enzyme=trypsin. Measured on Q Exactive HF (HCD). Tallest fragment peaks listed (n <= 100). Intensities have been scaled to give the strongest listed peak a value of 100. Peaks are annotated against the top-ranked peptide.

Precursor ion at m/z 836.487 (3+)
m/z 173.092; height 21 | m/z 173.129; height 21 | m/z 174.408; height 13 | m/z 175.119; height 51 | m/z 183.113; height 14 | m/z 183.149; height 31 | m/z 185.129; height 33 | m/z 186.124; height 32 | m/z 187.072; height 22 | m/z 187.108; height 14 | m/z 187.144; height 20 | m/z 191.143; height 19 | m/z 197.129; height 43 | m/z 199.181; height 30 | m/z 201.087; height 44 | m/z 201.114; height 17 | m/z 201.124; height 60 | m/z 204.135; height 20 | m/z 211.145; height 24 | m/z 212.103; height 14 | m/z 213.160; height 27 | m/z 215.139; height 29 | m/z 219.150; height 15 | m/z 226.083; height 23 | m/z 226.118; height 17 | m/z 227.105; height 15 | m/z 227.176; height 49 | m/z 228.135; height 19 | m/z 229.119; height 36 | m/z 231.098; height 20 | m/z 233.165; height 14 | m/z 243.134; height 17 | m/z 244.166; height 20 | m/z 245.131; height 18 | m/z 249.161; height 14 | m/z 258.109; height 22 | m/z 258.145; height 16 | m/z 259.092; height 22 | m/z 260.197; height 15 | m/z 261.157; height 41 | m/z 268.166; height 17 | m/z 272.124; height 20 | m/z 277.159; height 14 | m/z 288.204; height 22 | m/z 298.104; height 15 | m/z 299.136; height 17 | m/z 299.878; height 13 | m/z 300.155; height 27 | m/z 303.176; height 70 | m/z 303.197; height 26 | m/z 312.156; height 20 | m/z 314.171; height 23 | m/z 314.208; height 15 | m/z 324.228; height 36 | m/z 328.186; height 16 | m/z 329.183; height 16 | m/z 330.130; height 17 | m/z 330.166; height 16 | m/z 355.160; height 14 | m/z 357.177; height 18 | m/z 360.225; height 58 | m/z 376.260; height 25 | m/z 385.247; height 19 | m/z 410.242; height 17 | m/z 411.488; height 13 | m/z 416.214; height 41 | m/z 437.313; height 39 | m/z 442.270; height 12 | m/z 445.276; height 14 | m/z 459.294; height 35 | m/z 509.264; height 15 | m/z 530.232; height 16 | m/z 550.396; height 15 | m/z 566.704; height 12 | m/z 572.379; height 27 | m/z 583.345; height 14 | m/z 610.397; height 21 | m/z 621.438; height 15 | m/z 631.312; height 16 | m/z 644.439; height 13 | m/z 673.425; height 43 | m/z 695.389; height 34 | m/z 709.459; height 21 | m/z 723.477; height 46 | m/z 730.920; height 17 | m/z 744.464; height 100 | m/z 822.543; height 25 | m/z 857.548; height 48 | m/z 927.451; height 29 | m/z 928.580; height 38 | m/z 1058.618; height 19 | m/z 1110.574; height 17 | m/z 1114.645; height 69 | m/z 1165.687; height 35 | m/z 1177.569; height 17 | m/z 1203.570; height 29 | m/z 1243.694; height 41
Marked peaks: 249.16 b5 2+; 258.11 internal-GEA; 261.16 y2; 314.17 internal-VAE[+14.0157]; 314.21 internal-TLV; 324.23 internal-PLL; 360.23 y3; 385.25 internal-ATLV; 437.31 internal-PLLI; 442.27 y4-NH3; 459.29 y4; 572.38 y5; 583.35 b11 2+; 610.40 b6; 673.43 y6; 723.48 b7; 744.46 y7; 822.54 b8; 857.55 y8; 928.58 y9; 1114.65 y11; 1165.69 b11; 1243.69 y12
Best hit: SGK[+14.0157]PLLIVAE[+14.0157]EVEGEALATLVVNK (prob. 0.40); or SGK[+14.0157]PLLIVAEE[+14.0157]VEGEALATLVVNK (prob. 0.40)
Positional isomers that this scan does not fully resolve.
Measured neutral mass: 2506.439 Da